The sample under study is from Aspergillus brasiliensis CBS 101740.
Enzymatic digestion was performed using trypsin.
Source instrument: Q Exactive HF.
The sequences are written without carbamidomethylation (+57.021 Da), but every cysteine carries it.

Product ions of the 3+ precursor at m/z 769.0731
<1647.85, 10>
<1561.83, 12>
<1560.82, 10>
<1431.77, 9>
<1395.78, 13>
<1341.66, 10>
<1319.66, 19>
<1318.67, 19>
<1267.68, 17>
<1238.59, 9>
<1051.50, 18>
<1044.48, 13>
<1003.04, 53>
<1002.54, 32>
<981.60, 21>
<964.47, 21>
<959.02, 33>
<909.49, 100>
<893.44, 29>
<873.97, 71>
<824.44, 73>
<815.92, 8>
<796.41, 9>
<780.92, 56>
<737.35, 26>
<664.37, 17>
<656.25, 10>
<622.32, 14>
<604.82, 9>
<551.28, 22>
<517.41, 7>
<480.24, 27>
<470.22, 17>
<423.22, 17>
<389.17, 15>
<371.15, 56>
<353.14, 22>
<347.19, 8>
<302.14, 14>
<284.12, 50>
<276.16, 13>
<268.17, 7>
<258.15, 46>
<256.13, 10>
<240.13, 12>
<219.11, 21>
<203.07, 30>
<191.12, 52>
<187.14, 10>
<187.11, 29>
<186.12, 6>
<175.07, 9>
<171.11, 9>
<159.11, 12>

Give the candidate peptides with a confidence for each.
DSVSVAVSPSSDRLQILAGFEK, secure

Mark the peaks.
159.11 = int SV-CO, 171.11 = int VA, 175.07 = a2+, 187.11 = int SV, 203.07 = b2+, 258.15 = y2-H2O+, 276.16 = y2+, 284.12 = b3-H2O+, 302.14 = b3+, 371.15 = b4-H2O+, 389.17 = b4+, 423.22 = y3+, 470.22 = b5-H2O+, 480.24 = y4+, 551.28 = y5+, 664.37 = y6+, 780.92 = y14++, 815.92 = y15-NH3++, 824.44 = y15++, 873.97 = y16++, 909.49 = y17++, 959.02 = y18++, 1002.54 = y19++, 1003.04 = y19++ 13C, 1560.82 = y14+, 1561.83 = y14+ 13C, 1647.85 = y15+

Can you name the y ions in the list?
y2, y3, y4, y5, y6, y14, y15, y16, y17, y18 and y19.

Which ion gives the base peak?
The peak at m/z 909.49 is the ion y17++, which here means the last 17 residues (AVSPSSDRLQILAGFEK), charge 2+.

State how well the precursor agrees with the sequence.
+0.6 ppm, based on a calculated m/z of 769.0727.

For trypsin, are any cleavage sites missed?
n = 1; after R13.